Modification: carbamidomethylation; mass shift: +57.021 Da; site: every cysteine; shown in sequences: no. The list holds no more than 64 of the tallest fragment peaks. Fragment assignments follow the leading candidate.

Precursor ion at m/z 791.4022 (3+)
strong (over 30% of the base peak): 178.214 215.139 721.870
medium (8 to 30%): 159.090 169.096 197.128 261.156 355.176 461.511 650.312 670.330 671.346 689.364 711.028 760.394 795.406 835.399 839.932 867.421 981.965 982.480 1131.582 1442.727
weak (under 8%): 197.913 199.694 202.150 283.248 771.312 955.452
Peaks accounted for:
261.156 → y2
689.364 → y5
760.394 → y6
1131.582 → y8
1442.727 → y11
721.870 → y11(2+)
795.406 → y12(2+)
671.346 → y5-H2O
215.139 → a2
169.096 → int. PA
355.176 → int. PAW
159.090 → imm. W
Best hit: ELPAWVSFPDVEK(gg)AEWLNK
Certainty: 90%
PTMs: a diglycine remnant of ubiquitin on K13
Chemical formula: C111H162N26O32
Calculated mass: 2371.1848 Da
Bond coverage: 6 of 18
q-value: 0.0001
Organism: Homo sapiens
Residues whose order the peaks leave open: E1-S7, P9-V11, E12-K13, E15-L17, N18-K19

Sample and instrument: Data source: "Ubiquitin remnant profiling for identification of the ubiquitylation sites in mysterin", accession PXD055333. Sample organism: Homo sapiens. The protease here was trypsin. Tandem mass spectra were obtained on Orbitrap Fusion Lumos by means of HCD fragmentation.